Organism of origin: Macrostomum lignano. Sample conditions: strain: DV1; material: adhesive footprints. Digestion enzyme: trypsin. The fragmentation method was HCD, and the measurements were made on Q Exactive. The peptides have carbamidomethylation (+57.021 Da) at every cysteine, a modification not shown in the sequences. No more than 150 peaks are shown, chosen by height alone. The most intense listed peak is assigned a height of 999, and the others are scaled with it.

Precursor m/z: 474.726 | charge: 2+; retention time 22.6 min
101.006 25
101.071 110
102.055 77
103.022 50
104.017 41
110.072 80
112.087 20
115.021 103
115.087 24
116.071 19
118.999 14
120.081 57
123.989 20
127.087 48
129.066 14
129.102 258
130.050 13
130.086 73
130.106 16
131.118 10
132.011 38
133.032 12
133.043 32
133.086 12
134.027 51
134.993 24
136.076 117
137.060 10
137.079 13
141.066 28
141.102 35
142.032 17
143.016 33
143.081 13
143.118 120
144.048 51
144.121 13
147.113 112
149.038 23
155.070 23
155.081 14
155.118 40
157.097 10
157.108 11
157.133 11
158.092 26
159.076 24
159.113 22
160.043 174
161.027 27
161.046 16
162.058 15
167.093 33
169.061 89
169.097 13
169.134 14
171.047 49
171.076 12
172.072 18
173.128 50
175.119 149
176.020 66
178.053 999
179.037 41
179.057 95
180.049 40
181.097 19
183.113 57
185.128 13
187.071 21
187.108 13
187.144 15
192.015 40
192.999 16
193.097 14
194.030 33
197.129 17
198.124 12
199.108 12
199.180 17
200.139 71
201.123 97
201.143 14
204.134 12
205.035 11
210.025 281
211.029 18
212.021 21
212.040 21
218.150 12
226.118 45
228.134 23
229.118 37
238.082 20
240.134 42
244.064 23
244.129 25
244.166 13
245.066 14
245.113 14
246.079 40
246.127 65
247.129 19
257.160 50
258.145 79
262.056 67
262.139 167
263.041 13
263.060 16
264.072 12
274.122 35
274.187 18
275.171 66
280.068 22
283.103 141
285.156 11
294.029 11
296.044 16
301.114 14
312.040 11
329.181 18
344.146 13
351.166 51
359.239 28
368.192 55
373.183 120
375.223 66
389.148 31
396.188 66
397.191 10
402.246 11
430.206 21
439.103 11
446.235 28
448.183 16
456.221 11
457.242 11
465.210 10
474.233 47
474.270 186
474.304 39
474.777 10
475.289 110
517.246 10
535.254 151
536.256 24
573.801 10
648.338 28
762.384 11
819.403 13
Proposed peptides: {"EGNICIDK": "very high, 99%"}
Monoisotopic mass: 947.4382 Da
Share of listed intensity explained: 22%
Backbone bonds with an ion: 7 of 7
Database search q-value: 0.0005
Measured neutral mass: 947.437 Da
Order not fixed by the main ion series: none
Labelled peaks: 147.113 y1+ +K, 262.139 y2+ +D, 375.223 y3+ +I, 535.254 y4+ +C, 648.338 y5+ +I, 762.384 y6+ +N, 819.403 y7+ +G, 187.071 b2+ +EG, 301.114 b3+ +N, 129.102 y1-H2O+, 130.086 y1-NH3+, 244.129 y2-H2O+, 245.113 y2-NH3+, 517.246 y4-H2O+, 373.183 y6-NH3++, 169.061 b2-H2O+, 283.103 b3-H2O+, 396.188 b4-H2O+, 102.055 a1+, 159.076 a2+, 133.043 imm(C(cam)), 130.106 y1-H2O+ iso1, 397.191 b4-H2O+ iso1, 536.256 y4+ iso1